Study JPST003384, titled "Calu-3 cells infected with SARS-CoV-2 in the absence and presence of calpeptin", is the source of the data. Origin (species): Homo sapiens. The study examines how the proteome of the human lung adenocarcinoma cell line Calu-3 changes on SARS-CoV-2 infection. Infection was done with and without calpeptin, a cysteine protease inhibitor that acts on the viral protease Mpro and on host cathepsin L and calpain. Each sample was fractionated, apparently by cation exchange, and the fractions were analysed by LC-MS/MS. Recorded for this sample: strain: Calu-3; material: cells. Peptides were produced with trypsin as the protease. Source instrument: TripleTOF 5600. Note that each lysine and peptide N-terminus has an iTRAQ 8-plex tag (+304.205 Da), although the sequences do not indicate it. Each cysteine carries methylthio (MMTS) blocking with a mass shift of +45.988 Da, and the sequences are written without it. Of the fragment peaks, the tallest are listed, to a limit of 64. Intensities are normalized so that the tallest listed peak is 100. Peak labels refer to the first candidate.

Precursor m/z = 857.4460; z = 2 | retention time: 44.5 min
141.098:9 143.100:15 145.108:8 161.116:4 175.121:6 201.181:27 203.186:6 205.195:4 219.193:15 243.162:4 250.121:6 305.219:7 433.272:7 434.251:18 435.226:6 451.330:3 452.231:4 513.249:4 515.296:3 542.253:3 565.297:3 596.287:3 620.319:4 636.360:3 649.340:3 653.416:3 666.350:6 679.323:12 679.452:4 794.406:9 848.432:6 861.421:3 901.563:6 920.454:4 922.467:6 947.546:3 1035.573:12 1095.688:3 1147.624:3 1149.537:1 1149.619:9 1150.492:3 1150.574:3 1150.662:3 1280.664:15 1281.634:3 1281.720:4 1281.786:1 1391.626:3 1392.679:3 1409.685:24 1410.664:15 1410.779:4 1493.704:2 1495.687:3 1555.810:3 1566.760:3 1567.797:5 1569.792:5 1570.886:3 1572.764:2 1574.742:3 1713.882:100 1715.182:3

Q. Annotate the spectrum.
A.
y1 +R: 175.121
y3 +NY: 452.231
y5 +LT: 666.350
y6 +Q: 794.406
y7 +Q: 922.467
y8 +I: 1035.573
y9 +N: 1149.619
y10 +M: 1280.664
b1 +E: 434.251
b2 +M: 565.297
y5-NH3: 649.340
parent-H2O 2+: 848.432

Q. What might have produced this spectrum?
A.
#1 EMNIQQLTNYR	0.99

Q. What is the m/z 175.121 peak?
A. The peak at m/z 175.121 is the ion y1, which here means the last residue (R), charge 1+.

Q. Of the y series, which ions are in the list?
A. y1, y3, y5, y6, y7, y8, y9 and y10.

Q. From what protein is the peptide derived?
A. Calretinin (CALB2, P22676), residues 234 to 244.